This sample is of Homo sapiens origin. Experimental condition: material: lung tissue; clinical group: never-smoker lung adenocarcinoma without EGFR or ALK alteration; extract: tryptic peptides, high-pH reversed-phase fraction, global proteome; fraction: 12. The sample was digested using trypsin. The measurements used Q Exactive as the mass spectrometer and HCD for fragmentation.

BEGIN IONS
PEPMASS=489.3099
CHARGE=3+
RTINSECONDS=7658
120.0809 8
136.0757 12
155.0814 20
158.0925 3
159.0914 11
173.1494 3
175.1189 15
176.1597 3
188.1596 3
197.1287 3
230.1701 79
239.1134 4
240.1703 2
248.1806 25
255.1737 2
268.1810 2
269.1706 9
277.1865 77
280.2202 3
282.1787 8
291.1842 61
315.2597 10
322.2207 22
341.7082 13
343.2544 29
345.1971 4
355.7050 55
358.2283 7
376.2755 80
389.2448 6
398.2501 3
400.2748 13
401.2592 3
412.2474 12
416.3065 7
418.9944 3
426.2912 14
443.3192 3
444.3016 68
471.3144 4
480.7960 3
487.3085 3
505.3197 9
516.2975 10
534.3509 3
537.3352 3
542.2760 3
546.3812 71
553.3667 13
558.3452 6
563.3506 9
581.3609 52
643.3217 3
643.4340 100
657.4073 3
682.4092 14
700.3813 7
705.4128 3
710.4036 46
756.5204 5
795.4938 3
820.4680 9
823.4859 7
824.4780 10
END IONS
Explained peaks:
376.2755: y1 +K[+229.1629]
546.3812: y3 +GI
643.4340: y4 +P
322.2207: y4²⁺
756.5204: y5 +L
343.2544: b1 +[+229.1629]-L
444.3016: b2 +T
581.3609: b3 +H
291.1842: b3²⁺
710.4036: b4 +E
355.7050: b4²⁺
823.4859: b5 +L
412.2474: b5²⁺
426.2912: b2-H2O
563.3506: b3-H2O
282.1787: b3-H2O²⁺
315.2597: a1
416.3065: a2
553.3667: a3
682.4092: a4
795.4938: a5
155.0814: internal-PG
239.1134: internal-TH
230.1701: whole tag
Best match: [+229.1629]-LTHELPGIK[+229.1629]
Match confidence: 99%
PTMs: a TMT 6/10/11-plex tag on the N-terminus and a TMT 6/10/11-plex tag on K9
Error: +0.6 ppm
Bonds covered: 7 of 8
Protein's organism: Homo sapiens
Observed mass: 1464.908 Da